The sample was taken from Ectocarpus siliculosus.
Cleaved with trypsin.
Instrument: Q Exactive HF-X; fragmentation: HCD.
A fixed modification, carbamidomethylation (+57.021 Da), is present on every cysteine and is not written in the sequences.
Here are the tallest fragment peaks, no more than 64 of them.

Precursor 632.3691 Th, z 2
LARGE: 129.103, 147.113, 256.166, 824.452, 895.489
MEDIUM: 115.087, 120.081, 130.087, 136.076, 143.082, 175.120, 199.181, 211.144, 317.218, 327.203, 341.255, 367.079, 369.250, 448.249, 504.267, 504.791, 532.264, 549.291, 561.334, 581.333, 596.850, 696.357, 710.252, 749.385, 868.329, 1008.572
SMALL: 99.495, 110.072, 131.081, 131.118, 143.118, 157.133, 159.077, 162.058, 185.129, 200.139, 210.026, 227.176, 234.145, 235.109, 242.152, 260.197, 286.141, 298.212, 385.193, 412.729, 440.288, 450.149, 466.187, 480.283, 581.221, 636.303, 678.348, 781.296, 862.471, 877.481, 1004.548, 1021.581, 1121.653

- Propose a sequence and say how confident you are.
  {"AALIAKDTYGLK": 0.99}

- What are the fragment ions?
  a2	115.09
y1-H2O	129.10
y1-NH3	130.09
imm. Y	136.08
b2	143.08
y1	147.11
int(AL-CO)	157.13
int(AL)	185.13
int(LI-CO)	199.18
int(AK)	200.14
int(LI)	227.18
b3	256.17
y2	260.20
int(ALI)	298.21
y3	317.22
a4	341.26
b4	369.25
y7 2+	412.73
b5	440.29
y8 2+	448.25
y4	480.28
y9 2+	504.79
y10 2+	561.33
y5	581.33
y11 2+	596.85
y6-H2O	678.35
y6	696.36
y7	824.45
y8-H2O	877.48
y8	895.49
b10	1004.55
y9	1008.57
y10	1121.65

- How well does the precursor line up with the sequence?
  From the calculated m/z, 632.3690, an error of +0.2 ppm follows.

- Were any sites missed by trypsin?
  The count is 1, after K6.